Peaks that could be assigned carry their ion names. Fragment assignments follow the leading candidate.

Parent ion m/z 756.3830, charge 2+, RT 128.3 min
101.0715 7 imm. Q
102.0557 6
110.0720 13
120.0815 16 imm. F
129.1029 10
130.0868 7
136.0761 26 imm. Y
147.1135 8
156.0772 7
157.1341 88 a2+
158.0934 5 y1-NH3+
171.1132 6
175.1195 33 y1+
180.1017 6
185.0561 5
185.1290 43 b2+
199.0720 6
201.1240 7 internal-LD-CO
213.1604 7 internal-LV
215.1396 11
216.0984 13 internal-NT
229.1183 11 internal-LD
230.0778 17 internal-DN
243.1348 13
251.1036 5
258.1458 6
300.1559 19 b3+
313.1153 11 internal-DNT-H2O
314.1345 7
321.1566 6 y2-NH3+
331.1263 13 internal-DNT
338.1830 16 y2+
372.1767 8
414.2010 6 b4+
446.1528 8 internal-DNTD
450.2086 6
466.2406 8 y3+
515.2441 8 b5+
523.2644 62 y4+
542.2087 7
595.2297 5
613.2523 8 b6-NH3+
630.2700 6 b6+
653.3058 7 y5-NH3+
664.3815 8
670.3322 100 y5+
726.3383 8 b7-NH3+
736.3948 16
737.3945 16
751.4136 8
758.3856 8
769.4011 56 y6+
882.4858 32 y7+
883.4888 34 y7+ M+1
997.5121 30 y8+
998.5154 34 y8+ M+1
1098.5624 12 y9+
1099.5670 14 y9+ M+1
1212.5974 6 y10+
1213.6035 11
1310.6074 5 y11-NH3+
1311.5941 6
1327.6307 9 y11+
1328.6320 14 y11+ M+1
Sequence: ALDNTDLVFGQYR
ID confidence: 99%
Close rivals: none close
Share of listed intensity explained: 79%; Species: Homo sapiens; Precursor neutral mass: 1510.751 Da

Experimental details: Taxon: Homo sapiens. Sample details: method: Q Exactive, LC-MS/MS. Fragmented by HCD.